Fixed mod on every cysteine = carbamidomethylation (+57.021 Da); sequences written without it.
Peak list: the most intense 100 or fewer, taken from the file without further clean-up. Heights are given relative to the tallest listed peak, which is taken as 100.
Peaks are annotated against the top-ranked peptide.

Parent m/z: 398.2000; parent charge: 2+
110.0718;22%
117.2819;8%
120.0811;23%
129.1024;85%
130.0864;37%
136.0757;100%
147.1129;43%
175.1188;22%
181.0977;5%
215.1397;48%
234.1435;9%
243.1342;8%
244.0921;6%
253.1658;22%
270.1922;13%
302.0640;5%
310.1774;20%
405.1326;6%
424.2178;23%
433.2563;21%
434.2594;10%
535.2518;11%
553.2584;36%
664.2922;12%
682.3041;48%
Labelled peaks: y1 +K = 147.1129; y2 +Y = 310.1774; y4 +GG = 424.2178; y5 +E = 553.2584; y6 +E = 682.3041; b2 +IE = 243.1342; y1-H2O = 129.1024; y1-NH3 = 130.0864; y5-H2O = 535.2518; y6-H2O = 664.2922; a2 = 215.1397; internal EGG = 244.0921; Imm-Y = 136.0757
Assignment: IEEGGYK
Assignment confidence: 90%
Elemental formula: C35H54N8O13
Mass error: +5.5 ppm
Bonds covered: 5 of 6
Measured neutral mass: 794.385 Da

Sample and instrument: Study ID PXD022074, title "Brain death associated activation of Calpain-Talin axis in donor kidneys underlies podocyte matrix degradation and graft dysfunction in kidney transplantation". Taxonomy: Homo sapiens. The sample: run type: fraction series; material: kidney cortex biopsy, pooled; fraction: gel slice 13. The proteins underwent trypsin digestion. The mass spectrometer was Q Exactive HF.